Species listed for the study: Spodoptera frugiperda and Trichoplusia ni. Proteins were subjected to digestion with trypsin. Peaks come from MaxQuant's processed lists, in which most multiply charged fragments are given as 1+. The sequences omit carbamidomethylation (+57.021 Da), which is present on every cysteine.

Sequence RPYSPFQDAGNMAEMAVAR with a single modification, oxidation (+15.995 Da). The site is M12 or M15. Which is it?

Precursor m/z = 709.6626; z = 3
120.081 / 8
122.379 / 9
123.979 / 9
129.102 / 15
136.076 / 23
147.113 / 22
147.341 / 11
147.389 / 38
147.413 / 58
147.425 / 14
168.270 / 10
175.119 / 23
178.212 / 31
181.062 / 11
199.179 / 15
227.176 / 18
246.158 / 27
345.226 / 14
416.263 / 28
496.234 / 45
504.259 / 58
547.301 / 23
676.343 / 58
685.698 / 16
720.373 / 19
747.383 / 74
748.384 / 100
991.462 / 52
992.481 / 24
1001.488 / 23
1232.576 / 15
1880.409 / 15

The modification resides on M12; written in full, RPYSPFQDAGNM(ox)AEMAVAR. Modification at M12 explains y5 at 547.301, y6 at 676.343 and y7 at 747.383; modification at M15 does not.

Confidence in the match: 0.99
Fragment matches:
F immonium	120.08
Y immonium	136.08
y1	175.12
y2	246.16
y3	345.23
y4	416.26
b8++	496.23
b4	504.26
y5	547.30
y6	676.34
y7	747.38
b6	748.38
b8	991.46
y10-CH4SO	1001.49